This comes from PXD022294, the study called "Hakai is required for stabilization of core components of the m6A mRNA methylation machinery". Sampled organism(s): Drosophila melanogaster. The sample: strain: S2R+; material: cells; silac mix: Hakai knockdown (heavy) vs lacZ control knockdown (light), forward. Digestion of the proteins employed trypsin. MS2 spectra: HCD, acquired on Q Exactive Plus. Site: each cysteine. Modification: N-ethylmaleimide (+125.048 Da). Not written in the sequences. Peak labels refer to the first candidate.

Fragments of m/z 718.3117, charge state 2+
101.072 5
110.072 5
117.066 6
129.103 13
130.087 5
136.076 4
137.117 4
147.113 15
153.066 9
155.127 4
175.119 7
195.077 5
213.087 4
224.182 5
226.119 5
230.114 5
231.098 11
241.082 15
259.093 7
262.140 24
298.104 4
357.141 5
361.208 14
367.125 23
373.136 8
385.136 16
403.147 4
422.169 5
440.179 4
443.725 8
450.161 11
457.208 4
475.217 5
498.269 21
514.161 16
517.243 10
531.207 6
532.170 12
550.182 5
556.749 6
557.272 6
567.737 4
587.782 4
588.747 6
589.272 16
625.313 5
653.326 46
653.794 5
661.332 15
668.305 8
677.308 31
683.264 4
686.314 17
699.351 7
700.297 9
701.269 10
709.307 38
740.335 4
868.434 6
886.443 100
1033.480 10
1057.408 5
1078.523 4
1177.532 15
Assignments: 147.113: y1 +K; 262.140: y2 +D; 361.208: y3 +V; 498.269: y4 +H; 661.332: y5 +Y; 886.443: y7 +PQ; 443.725: y7^2; 1033.480: y8 +M(ox); 517.243: y8^2; 1177.532: y10 +GS; 589.272: y10^2; 653.794: y11^2 +E; 259.093: b2 +EE; 403.147: b4 +GS; 550.182: b5 +M(ox); 129.103: y1-18; 130.087: y1-17; 868.434: y7-18; 557.272: y10-64^2; 241.082: b2-18; 298.104: b3-18; 385.136: b4-18; 532.170: b5-18; 1057.408: b9-18; 231.098: a2; 686.314: prec-64^2; 709.307: prec-18^2; 226.119: int. PQ; 625.313: int. PQYHV; 740.335: int. PQYHVD; 101.072: imm(Q); 110.072: imm(H); 136.076: imm(Y)
Candidates:
1) EEGSM(ox)PQYHVDK	99%
Mods: oxidation on M5 | Theoretical neutral mass: 1434.6085 Da | Mass error: +0.2 ppm | Matched intensity: 62% | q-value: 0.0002 | From protein: Proline dehydrogenase 1, mitochondrial (slgA, Q04499) | Species: Drosophila melanogaster | Precursor neutral mass: 1434.609 Da | Residues whose order the peaks leave open: G3-S4, P6-Q7